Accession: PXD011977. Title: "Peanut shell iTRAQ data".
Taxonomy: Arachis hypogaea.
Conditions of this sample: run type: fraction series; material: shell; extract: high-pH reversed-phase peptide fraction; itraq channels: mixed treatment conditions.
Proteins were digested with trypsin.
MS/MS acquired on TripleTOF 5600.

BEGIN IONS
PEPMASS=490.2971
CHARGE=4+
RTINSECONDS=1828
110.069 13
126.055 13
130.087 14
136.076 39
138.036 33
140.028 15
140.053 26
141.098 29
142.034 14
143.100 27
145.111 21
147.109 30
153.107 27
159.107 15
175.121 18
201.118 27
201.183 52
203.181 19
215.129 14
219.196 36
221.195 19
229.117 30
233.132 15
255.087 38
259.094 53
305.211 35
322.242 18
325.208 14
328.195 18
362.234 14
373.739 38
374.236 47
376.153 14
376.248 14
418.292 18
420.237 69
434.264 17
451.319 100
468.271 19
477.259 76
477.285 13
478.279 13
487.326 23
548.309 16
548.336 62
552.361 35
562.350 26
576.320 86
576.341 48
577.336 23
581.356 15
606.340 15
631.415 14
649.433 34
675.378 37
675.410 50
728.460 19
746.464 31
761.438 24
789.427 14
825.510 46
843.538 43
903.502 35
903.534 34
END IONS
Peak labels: 451.319 [y1 +K[+304.2054]] | 552.361 [y2 +T] | 325.208 [y3++ +P] | 746.464 [y4 +P] | 373.739 [y4++] | 843.538 [y5 +P] | 420.237 [b1 +[+304.2054]-D] | 477.259 [b2 +G] | 576.320 [b3 +V] | 675.410 [b4 +V] | 903.502 [b6 +LD] | 631.415 [y3-H2O] | 728.460 [y4-H2O] | 825.510 [y5-H2O] | 577.336 [y8-NH3++] | 548.336 [a3] | 305.211 [intact tag]
Likeliest peptide: [+304.2054]-DGVVLDLVPPPTK[+304.2054]
Assignment confidence: 0.99
Share of listed intensity explained: 41%
Bonds covered: 10 of 12
Measured neutral mass: 1957.159 Da